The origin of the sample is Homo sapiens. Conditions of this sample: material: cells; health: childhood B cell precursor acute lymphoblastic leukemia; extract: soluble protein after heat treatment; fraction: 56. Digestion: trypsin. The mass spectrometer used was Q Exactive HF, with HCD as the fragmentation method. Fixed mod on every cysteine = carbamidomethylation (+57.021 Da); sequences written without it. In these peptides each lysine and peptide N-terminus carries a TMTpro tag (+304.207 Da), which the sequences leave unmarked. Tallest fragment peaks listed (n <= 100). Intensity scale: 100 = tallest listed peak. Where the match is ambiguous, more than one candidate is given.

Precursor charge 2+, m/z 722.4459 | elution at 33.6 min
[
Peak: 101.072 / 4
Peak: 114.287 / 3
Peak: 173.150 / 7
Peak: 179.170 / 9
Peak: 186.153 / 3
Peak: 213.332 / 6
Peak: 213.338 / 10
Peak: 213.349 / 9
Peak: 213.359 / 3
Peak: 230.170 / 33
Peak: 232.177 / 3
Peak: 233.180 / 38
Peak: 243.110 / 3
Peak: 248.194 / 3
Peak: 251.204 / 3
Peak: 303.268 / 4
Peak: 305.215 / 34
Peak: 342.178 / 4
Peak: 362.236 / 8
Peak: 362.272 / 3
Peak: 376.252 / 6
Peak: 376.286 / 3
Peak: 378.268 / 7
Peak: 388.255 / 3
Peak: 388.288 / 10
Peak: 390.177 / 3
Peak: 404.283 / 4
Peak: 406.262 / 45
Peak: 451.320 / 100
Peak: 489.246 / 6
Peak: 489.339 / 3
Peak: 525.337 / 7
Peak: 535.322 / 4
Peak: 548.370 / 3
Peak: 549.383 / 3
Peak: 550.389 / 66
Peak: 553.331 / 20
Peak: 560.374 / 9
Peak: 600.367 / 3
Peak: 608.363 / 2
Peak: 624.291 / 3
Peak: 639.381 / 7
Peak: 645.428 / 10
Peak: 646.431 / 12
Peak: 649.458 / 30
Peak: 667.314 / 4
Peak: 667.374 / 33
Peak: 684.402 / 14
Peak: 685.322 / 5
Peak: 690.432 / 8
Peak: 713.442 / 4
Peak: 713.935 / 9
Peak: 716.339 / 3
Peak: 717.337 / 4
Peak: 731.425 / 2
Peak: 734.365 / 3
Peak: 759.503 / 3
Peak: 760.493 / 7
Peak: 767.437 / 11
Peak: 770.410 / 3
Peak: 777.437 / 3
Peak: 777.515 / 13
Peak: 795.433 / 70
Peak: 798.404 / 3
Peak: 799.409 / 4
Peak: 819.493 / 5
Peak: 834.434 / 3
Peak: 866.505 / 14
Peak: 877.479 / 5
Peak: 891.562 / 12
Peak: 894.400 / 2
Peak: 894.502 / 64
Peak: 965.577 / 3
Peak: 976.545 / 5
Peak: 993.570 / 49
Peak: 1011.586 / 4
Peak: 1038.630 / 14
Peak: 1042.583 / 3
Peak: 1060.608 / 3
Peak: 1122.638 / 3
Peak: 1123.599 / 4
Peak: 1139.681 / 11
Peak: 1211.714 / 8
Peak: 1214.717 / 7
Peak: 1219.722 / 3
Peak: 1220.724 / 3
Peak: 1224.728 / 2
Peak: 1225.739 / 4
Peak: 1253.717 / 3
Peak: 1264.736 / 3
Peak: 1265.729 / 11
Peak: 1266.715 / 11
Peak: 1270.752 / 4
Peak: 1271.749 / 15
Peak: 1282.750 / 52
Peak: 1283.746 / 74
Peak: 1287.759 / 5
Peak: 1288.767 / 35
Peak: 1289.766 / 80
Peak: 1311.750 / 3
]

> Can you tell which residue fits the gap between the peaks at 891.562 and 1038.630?
The two peaks differ by 147.068; this matches phenylalanine (F), residue mass 147.068.

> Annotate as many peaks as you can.
imm Q (101.072); int(NQ) (243.110); whole tag (305.215); int(NQV) (342.178); a1 (378.268); int(FNQ) (390.177); b1 (406.262); y1 (451.320); int(FNQV) (489.246); a2 (525.337); b2-H2O (535.322); y2 (550.389); b2 (553.331); a3 (639.381); y3 (649.458); b3 (667.374); precursor-H2O++ (713.442); precursor-NH3++ (713.935); y4-H2O (759.503); y4-NH3 (760.493); a4 (767.437); y4 (777.515); b4 (795.433); a5 (866.505); b5-NH3 (877.479); y5 (891.562); b5 (894.502); a6 (965.577); b6-NH3 (976.545); b6 (993.570); y6 (1038.630)

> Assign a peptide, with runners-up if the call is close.
1. TFNQVVK [99%]

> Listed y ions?
y1, y2, y3, y4, y5 and y6.

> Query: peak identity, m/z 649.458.
m/z 649.458 is identified as y3, representing the last 3 residues (VVK), charge 1+.

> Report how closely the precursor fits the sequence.
Error in ppm: +2.1 (calculated m/z 722.4444).

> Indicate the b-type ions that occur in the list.
b1, b2, b3, b4, b5 and b6.